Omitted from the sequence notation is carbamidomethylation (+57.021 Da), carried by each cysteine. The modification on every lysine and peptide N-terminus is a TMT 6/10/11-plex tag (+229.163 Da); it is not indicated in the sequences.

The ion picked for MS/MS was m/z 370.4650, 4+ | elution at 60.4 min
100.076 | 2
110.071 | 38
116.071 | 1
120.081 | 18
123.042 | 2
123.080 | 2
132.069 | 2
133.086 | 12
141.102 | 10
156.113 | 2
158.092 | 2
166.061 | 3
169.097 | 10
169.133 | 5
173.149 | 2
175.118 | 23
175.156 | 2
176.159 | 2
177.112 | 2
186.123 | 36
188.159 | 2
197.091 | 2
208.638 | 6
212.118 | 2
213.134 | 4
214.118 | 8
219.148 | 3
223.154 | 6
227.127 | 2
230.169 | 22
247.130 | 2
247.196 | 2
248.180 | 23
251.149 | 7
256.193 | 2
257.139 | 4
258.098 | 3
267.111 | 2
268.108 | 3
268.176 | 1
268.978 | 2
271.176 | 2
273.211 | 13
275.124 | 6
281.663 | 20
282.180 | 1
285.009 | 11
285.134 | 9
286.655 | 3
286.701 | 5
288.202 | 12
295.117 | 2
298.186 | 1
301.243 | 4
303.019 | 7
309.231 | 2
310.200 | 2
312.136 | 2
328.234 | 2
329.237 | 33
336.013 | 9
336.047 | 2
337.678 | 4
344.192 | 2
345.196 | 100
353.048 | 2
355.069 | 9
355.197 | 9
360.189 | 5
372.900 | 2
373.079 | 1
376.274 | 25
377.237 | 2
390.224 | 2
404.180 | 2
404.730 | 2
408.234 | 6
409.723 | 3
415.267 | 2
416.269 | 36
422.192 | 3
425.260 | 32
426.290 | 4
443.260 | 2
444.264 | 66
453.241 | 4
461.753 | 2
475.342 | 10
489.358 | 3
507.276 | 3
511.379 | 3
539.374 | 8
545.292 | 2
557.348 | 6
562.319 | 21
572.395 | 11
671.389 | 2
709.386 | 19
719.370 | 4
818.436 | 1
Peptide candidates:
1. DVINVFHHLR (high, 99%)
PTMs: only the fixed ones | Chemical formula: C65[13C]4H108N19[15N]O16 | Theoretical neutral mass: 1477.8357 Da | Explained intensity: 62% | From protein: Cyclin-L1 (Ccnl1, Q52KE7) | Residues: 154-163 | Observed mass: 1477.831 Da | Order not fixed by the main ion series: none
Fragment assignments:
imm(H) 110.071
imm(F) 120.081
y1-NH3+ 158.092
y1+ 175.118
internal NV-CO 186.123
y3++ 213.134
internal NV 214.118
internal HL-CO 223.154
whole tag 230.169
internal HH-CO 247.130
internal HL 251.149
internal FH-CO 257.139
y2-NH3+ 271.176
internal HH 275.124
y4++ 281.663
internal FH 285.134
y2+ 288.202
b1+ 345.196
y5++ 355.197
y6++ 404.730
y3-NH3+ 408.234
a2+ 416.269
internal FHH 422.192
y3+ 425.260
b2+ 444.264
y7-NH3++ 453.241
y7++ 461.753
y4-NH3+ 545.292
b3+ 557.348
y4+ 562.319
b4+ 671.389
y5+ 709.386

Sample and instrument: The material is from Mus musculus. Sample details: material: CD4+ T cell blasts; extract: streptavidin affinity purification; mixed: p110δ-AviTag vs control pull-down, unstimulated vs TCR-stimulated. Protein cleavage by trypsin. For these measurements the instrument was Q Exactive Plus and fragmentation was done by HCD.